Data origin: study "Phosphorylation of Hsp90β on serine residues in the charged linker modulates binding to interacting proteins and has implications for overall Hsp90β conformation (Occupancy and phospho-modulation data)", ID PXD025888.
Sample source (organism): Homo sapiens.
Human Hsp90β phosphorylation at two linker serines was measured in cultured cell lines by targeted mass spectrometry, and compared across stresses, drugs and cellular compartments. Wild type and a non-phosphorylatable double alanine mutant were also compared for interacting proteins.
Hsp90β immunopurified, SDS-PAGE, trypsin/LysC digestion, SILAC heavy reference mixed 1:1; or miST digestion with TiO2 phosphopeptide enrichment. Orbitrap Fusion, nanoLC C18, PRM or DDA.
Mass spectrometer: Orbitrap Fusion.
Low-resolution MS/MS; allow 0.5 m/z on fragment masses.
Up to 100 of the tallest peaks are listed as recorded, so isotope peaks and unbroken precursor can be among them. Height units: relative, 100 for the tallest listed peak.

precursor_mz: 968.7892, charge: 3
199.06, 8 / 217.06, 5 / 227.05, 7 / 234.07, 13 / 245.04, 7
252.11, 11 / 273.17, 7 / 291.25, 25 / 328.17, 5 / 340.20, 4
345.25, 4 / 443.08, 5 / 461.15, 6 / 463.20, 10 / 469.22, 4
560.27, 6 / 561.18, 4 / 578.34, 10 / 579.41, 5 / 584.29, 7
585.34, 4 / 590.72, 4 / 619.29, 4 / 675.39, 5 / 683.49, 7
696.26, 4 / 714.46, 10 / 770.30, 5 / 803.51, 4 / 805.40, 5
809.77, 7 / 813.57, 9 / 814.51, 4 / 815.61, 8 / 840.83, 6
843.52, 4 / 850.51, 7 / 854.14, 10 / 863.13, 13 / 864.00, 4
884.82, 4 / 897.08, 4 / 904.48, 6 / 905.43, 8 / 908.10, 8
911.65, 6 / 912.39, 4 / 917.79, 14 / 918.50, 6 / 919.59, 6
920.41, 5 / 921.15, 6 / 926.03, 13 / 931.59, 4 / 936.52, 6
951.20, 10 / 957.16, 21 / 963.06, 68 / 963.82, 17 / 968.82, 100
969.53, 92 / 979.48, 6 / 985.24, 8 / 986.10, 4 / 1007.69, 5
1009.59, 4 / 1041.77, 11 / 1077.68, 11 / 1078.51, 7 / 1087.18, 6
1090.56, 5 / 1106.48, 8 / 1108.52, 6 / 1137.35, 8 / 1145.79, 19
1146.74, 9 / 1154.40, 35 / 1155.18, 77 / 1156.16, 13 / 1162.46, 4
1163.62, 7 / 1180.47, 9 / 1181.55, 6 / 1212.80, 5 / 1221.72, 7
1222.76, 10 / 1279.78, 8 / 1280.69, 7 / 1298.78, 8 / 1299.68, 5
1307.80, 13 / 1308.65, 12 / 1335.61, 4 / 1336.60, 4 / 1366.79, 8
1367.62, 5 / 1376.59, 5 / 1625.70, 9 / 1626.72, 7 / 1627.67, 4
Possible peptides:
1) ESEDK[Label:13C(6)15N(2)]PEIEDVGSDEEEEK[Label:13C(6)15N(2)]K[Label:13C(6)15N(2)]DGDK[Label:13C(6)15N(2)]K[Label:13C(6)15N(2)], probability 0.99
Elemental formula: C86[13C]30H186N20[15N]10O54 | Monoisotopic mass: 2903.3441 Da | Mass error: +0.6 ppm | From protein: Heat shock protein HSP 90-alpha (HSP90AA1, P07900) | Precursor neutral mass: 2903.346 Da
Peak assignments: 199.06 b2-H2O; 217.06 b2; 273.17 y2-H2O; 291.25 y2; 328.17 b3-H2O; 443.08 b4-H2O; 461.15 b4; 463.20 y4; 560.27 y5-H2O; 578.34 y5; 579.41 y5 isotope; 714.46 y6; 805.40 b7-H2O; 813.57 y14 2+; 815.61 y21 3+; 850.51 y7; 854.14 y15-H2O 2+ or y22 3+; 863.13 y15 2+; 917.79 b24 3+; 918.50 b8-H2O; 926.03 y24 3+; 936.52 b8; 963.06 p-H2O 3+; 979.48 y8; 985.24 y17 2+; 1041.77 y18 2+; 1090.56 y9-H2O; 1106.48 y19 2+; 1108.52 y9; 1145.79 y20-H2O 2+; 1154.40 y20 2+; 1162.46 b10-H2O; 1180.47 b10; 1181.55 b10 isotope; 1221.72 b21 2+; 1222.76 y21 2+; 1279.78 b11; 1280.69 b11 isotope; 1298.78 b23-H2O 2+; 1307.80 b23 2+; 1366.79 y11; 1367.62 y11 isotope; 1625.70 y14; 1626.72 y14 isotope